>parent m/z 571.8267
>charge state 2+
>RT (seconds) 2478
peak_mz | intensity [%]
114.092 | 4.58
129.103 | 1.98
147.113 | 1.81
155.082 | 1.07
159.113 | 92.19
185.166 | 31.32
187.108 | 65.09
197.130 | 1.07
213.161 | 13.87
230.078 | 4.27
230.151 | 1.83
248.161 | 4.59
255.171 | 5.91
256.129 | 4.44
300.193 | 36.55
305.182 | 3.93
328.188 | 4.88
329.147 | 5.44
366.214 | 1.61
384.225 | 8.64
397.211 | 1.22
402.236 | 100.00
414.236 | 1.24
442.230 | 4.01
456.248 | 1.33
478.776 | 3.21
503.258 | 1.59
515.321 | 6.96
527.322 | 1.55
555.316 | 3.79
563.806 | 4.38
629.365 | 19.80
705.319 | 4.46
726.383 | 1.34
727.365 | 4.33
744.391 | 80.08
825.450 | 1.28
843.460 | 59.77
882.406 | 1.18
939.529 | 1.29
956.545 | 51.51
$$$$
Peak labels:
y_1 +K 147.113
y_2 +T 248.161
y_3 +G 305.182
y_4 +P 402.236
y_5 +L 515.321
y_6 +N 629.365
y_7 +D 744.391
y_8 +V 843.460
y_9 +L 956.545
y_9^2 478.776
b_2 +SV 187.108
b_3 +L 300.193
y_1-18 129.103
y_2-18 230.151
y_4-18 384.225
y_7-18 726.383
y_7-17 727.365
y_8-18 825.450
a_2 159.113
int. PG 155.082
int. VL-28 185.166
int. VL 213.161
int. DN 230.078
int. PGT 256.129
int. LVD 328.188
int. VDN 329.147
int. LVDN 442.230
Interpretation: SVLVDNLPGTK, 0.99
Modifications: none; Chemical formula: C50H87N13O17; Calculated mass: 1141.6343 Da; Error: +4.0 ppm; Matched intensity: 95%; Observed mass: 1141.639 Da; Stretches of unproven order: S1-V2

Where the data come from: Taxon: Homo sapiens. Spectra were acquired by HCD fragmentation.